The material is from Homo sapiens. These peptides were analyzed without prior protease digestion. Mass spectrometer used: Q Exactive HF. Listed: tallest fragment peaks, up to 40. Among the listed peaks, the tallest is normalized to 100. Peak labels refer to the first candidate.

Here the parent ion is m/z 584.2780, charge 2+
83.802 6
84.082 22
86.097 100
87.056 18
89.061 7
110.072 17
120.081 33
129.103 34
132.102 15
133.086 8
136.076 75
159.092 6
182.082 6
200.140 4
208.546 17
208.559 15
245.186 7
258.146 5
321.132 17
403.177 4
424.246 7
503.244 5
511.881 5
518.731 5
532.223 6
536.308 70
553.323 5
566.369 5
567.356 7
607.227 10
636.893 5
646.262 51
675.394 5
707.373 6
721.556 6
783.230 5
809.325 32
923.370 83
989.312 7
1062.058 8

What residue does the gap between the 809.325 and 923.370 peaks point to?
The step is 114.045; asparagine (N) has residue mass 114.043 and matches it.

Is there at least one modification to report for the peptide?
The answer is no.

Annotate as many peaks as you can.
{"y1": 132.102, "y2": 245.186, "b3": 403.177, "b4": 532.223, "b5": 646.262, "b6": 809.325, "b7": 923.370, "b8^2": 518.731, "imm L/I": 86.097, "imm N": 87.056, "imm Y": 136.076}

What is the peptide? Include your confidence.
RMDENYNLL
How sure: 0.99
Not ruled out: none